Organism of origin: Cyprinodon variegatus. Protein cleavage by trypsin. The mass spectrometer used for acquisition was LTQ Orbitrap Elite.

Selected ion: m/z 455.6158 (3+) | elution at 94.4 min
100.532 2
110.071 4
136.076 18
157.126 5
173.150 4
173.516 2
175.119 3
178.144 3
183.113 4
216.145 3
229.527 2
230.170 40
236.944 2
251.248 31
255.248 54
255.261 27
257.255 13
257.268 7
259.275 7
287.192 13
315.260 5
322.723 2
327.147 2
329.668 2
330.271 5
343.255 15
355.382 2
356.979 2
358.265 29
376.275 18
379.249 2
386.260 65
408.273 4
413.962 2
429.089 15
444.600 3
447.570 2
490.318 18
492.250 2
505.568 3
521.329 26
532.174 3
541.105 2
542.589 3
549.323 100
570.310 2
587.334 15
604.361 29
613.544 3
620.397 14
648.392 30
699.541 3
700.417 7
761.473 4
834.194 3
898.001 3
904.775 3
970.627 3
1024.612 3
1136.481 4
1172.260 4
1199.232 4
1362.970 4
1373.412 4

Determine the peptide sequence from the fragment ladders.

The neutral mass calculated from the precursor m/z 455.6158 and charge 3+ is 1363.826 Da.

The y-ion series, read from the C-terminus, with a start of 19.018 (water plus a proton):
y1 376.275: +357.257 = K(+229.16)
y2 490.318: +114.043 = N
y3 604.361: +114.043 = N
Last y ion to whole peptide (MH+): 760.47 = a gap, not read here

b series (read from the N-terminus; start 1.007, a proton):
b1 287.192: +286.185 = G with the terminal +229.16
b2 386.260: +99.068 = V
b3 549.323: +163.063 = Y
b4 648.392: +99.069 = V
b5 761.473: +113.081 = L/I
Step from the last b ion to MH+ less water: 585.35 = a gap, not read here

Match: (+229.16)-GVYVLNNK(+229.16), calculated mass 1363.823 Da. Caveat: nothing in these steps tells L from I.

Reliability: 0.99
Fragment matches:
b3: 549.323
b2: 386.260
intact tag: 230.170
b4: 648.392
a2: 358.265
y3: 604.361
a3: 521.329
y1: 376.275
y2: 490.318
Y immonium: 136.076
y3-NH3: 587.334
a4: 620.397
b1: 287.192
y4-NH3: 700.417
b5: 761.473